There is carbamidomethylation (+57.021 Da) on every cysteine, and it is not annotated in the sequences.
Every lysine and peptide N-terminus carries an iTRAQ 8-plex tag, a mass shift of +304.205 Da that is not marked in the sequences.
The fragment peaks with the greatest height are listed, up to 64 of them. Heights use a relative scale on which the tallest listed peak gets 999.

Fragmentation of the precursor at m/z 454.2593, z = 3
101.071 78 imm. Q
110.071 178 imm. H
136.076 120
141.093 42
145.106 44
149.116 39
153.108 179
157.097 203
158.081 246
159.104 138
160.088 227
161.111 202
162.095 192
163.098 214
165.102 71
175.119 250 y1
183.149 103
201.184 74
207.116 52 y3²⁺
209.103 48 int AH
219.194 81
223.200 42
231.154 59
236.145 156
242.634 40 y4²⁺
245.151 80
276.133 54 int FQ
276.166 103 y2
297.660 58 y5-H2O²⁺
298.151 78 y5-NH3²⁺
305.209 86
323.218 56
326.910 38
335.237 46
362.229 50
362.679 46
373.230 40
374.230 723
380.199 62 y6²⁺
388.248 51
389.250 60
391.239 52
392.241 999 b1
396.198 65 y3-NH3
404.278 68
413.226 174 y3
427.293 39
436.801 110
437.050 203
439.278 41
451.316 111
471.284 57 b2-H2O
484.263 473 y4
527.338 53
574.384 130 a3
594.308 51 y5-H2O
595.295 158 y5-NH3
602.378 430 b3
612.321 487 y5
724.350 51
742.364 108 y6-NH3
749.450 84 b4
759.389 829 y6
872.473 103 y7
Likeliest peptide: SPIFQAHTR, 0.99
Modified residues: only the fixed ones
Calculated mass: 1359.7566 Da
Precursor mass error: -0.4 ppm
Backbone bonds with an ion: 8 of 8
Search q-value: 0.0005
Source protein: 60S ribosomal protein L8 (PTTT1_LOCUS7106, A0A8J9X1P9)
Neutral mass: 1359.756 Da

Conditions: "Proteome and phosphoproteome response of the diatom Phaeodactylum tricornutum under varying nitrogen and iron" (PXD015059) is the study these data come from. The sample was taken from Phaeodactylum tricornutum. Sample details: material: cells. Proteins were subjected to digestion with trypsin. Acquisition instrument: LTQ Orbitrap Velos.